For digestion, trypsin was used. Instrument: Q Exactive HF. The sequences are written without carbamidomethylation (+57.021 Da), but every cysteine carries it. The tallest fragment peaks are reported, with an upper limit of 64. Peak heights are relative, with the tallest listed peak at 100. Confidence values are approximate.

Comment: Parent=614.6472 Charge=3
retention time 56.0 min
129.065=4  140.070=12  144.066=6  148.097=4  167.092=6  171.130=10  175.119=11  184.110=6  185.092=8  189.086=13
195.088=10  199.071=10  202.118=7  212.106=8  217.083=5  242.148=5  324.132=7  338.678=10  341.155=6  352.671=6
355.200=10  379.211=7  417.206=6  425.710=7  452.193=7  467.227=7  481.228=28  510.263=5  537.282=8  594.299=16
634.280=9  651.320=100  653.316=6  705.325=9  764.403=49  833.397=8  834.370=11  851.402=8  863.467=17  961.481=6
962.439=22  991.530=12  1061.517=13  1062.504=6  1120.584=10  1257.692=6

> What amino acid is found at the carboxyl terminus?
Arginine, i.e. R.

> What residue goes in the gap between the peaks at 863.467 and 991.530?
Peak-to-peak difference 128.063; matches glutamine (Q), residue mass 128.059.

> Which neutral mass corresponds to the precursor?
Taking the proton mass 1.00728 off the m/z and then multiplying by 3 gives 1840.920 Da.

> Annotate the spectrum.
- y1 +R, 175.119
- y3 +FG, 379.211
- y5 +GT, 537.282
- y6 +G, 594.299
- y7 +G, 651.320
- y8 +I, 764.403
- y9 +V, 863.467
- y10 +Q, 991.530
- y11 +E, 1120.584
- b8, 851.402
- b2-H2O, 212.106
- b5-H2O, 510.263
- b7-NH3, 705.325
- b8-H2O, 833.397
- b8-NH3, 834.370
- b9-NH3, 962.439
- b9-H2O++, 481.228
- a2, 202.118
- int(GH-CO), 167.092
- int(GH), 195.088
- int(LQ), 242.148
- int(GHE), 324.132

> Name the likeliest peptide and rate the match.
1. QTGLQGHEQVIGGGTFGR - firm